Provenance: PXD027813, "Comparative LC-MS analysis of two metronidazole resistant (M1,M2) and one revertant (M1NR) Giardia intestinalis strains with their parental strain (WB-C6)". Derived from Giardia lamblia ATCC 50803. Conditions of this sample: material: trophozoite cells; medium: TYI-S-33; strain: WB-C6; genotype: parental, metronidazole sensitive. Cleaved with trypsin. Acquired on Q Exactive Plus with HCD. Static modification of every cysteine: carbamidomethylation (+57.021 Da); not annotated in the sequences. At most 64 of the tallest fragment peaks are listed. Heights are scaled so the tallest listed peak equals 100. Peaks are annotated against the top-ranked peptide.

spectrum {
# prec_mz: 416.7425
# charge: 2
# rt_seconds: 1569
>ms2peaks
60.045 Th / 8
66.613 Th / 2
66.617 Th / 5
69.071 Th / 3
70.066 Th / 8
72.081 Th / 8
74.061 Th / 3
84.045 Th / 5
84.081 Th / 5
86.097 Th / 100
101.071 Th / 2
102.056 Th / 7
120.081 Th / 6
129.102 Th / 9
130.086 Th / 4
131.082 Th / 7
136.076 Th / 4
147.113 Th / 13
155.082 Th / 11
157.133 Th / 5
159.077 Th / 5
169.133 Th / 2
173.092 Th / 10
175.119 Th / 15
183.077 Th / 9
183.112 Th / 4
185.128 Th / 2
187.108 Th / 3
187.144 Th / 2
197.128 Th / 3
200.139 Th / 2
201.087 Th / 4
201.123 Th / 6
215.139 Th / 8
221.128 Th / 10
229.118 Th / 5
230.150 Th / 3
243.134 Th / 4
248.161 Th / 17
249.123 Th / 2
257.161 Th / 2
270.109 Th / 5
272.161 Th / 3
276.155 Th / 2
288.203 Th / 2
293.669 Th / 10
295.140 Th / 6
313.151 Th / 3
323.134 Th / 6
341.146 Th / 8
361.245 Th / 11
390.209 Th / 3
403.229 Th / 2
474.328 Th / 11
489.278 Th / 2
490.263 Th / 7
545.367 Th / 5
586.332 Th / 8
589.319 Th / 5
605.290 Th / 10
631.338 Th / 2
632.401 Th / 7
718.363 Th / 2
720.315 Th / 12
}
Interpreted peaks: y1 147.113, y2 248.161, y3 361.245, y4 474.328, y5 545.367, y6 632.401, b2 201.087, y1-H2O 129.102, y1-NH3 130.086, y2-H2O 230.150, b2-H2O 183.077, b3-H2O 270.109, b4-H2O 341.146, a1 102.056, a2 173.092, int AS-CO 131.082, int AL-CO 157.133, int AS 159.077, int AL 185.128, int LT-CO 187.144, int LT-H2O 197.128, int LT 215.139, int SAL 272.161, imm. S 60.045, imm. T 74.061, imm. E-H2O 84.045, imm. K-NH3 84.081, imm. L/I 86.097
Best match: EASALLTK (near certain, 99%)
Calculated monoisotopic mass: 831.4702 Da; Matched intensity: 60%; Backbone bonds with an ion: 6 of 7; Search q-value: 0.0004; Species: Giardia intestinalis; Order not shown by the fragments: E1-A2